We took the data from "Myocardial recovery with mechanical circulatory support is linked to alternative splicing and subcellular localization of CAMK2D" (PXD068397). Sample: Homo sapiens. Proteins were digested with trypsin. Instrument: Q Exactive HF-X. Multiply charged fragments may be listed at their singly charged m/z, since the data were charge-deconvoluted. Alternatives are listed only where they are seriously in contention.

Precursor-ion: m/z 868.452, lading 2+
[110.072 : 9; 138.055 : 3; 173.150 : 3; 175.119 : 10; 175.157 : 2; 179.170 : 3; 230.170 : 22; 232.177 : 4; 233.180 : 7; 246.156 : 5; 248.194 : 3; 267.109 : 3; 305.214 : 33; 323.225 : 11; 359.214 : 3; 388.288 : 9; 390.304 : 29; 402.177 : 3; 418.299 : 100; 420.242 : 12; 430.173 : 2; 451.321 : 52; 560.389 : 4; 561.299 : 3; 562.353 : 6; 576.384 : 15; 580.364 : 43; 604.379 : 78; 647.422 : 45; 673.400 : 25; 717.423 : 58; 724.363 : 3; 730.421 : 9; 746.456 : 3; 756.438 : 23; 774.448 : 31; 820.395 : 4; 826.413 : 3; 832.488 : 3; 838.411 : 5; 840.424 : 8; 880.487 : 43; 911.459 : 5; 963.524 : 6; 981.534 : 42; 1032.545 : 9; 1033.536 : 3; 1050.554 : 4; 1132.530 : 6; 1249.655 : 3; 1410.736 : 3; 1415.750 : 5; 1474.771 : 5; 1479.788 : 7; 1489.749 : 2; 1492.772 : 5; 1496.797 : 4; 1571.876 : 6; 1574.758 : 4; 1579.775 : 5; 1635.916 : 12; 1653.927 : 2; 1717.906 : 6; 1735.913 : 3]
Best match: [TMTpro]-LWC[Trioxidation]TYHEK[TMTpro] [very likely, 90%]
Modified residues: a TMTpro tag on the N-terminus, trioxidation on C3 and a TMTpro tag on K8
Intensity explained: 60%
Protein match: Aldo-keto reductase family 1 member B1 (AKR1B1, P15121)
Organism: Homo sapiens
Residues whose order the peaks leave open: none
Peak annotations:
110.072 → imm(H)
267.109 → internal HE
305.214 → intact tag
390.304 → a1
402.177 → internal TYH
418.299 → b1
430.173 → internal YHE
451.321 → y1
562.353 → y2-H2O
576.384 → a2
580.364 → y2
604.379 → b2
717.423 → y3
838.411 → b4-H2O
880.487 → y4
963.524 → y5-H2O
981.534 → y5
1132.530 → y6